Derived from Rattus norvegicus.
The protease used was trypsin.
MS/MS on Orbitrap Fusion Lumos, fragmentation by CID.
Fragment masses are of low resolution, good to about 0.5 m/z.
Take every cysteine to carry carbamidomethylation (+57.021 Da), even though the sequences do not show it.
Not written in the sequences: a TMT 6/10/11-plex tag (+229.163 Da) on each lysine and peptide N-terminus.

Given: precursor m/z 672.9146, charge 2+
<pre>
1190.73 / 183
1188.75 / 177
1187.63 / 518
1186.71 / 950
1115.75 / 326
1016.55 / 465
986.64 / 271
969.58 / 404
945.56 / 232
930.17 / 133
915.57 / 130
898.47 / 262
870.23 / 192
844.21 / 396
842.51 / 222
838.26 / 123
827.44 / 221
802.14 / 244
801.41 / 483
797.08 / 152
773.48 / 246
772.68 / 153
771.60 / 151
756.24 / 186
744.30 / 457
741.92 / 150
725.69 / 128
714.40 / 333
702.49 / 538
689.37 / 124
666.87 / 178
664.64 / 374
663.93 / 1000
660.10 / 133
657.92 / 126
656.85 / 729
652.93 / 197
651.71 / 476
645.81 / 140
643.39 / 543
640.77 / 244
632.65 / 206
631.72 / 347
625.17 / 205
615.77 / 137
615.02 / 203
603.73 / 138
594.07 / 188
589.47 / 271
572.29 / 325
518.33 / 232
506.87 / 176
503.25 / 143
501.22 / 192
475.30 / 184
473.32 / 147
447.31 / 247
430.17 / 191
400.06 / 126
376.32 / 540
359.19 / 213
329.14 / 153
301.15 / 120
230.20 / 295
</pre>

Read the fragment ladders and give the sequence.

Converting the precursor at m/z 672.9146 (2+) to neutral mass gives 1343.815 Da.

The y series goes from the C-terminus, and its starting value is water plus a proton (19.018):
y1 376.32: +357.30 = K(+229.16)
y2 447.31: +70.99 = A
y3 518.33: +71.02 = A
y5 702.49: +184.16 = a gap that fits A + L/I, or P + S (order open)
y6 773.48: +70.99 = A
y8 915.57: +142.09 = perhaps A + A
y9 986.64: +71.07 = A
How far from the last y ion to MH+? 358.18 = E with the terminal +229.16

b ladder, read from the N-terminal end, beginning with a proton (1.007):
b1 359.19: +358.18 = E with the terminal +229.16
b2 430.17: +70.98 = A
b3 501.22: +71.05 = A
b4 572.29: +71.07 = A
b5 643.39: +71.10 = A
b6 714.40: +71.01 = A
b7 827.44: +113.04 = L/I
b8 898.47: +71.03 = A
b9 969.58: +71.11 = A
Beyond the last b ion, up to the whole peptide (MH+, less water): 357.23 = K(+229.16)

The matching peptide is EAAAAALAAK; 1343.818 Da is its calculated mass. The mass differences alone cannot distinguish L from I.

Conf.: 99%
Matched peaks:
b1	359.19
y1	376.32
b2	430.17
y2	447.31
a3	473.32
b3	501.22
y3	518.33
b4	572.29
b5	643.39
precursor-H2O++	663.93
y5	702.49
b6	714.40
y6	773.48
b7	827.44
b8	898.47
y8	915.57
b9	969.58
y9	986.64